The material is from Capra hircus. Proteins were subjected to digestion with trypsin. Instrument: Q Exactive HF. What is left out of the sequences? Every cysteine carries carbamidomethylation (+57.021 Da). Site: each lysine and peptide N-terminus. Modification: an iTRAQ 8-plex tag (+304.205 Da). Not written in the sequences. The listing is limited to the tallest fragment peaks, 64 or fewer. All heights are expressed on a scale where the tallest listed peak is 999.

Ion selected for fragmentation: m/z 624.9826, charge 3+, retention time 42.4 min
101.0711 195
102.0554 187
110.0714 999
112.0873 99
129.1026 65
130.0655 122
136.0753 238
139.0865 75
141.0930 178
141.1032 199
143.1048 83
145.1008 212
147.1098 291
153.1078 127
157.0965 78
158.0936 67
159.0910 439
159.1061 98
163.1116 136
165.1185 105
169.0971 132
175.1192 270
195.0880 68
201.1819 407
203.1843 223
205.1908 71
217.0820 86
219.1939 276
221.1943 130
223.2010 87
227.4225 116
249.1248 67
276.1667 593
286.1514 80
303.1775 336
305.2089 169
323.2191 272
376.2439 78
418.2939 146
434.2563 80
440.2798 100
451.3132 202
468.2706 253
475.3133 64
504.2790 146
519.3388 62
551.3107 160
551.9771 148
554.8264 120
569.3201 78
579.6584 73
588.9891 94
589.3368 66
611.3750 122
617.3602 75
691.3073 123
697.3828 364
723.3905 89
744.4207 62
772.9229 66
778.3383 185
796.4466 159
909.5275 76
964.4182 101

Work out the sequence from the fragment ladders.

At charge 3+, a precursor m/z of 624.9826 gives a neutral mass of 1871.926 Da.

We read the y series from the C-terminus, starting from water plus a proton (19.018):
y1 175.1192: +156.1014 = R
y2 303.1775: +128.0583 = Q
y ion 691.3073: +388.1298 = a stretch that the mass alone does not identify
y ion 778.3383: +87.0310 = S
y ion 964.4182: +186.0799 = W
Delta mass, final y ion to intact peptide (MH+): 908.52 = a stretch that the mass alone does not identify

Stepping through the b ions from the N-terminus, beginning from a proton (1.007):
b1 468.2706: +467.2633 = Y with the terminal +304.21
b2 569.3201: +101.0495 = T
b3 697.3828: +128.0627 = Q
b4 796.4466: +99.0638 = V
b5 909.5275: +113.0809 = L/I

These singly charged ions give only part of the sequence: YTQVLWS(388.1298 Da)QR. Leu and Ile weigh the same, so both are written L.

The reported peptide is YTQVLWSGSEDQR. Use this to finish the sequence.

388.1298 Da is GSED, whose residues add up to 388.123.
Peptide mass: 1871.932 Da (calculated).

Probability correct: 99%
Assigned peaks:
* 159.0910 = immonium W
* 697.3828 = b3
* 303.1775 = y2
* 175.1192 = y1
* 468.2706 = b1
* 136.0753 = immonium Y
* 101.0711 = immonium Q
* 102.0554 = immonium E
* 778.3383 = y7
* 551.3107 = b2-H2O
* 796.4466 = b4
* 691.3073 = y6
* 964.4182 = y8
* 440.2798 = a1
* 112.0873 = immonium R-NH3
* 286.1514 = y2-NH3
* 569.3201 = b2
* 909.5275 = b5
* 158.0936 = y1-NH3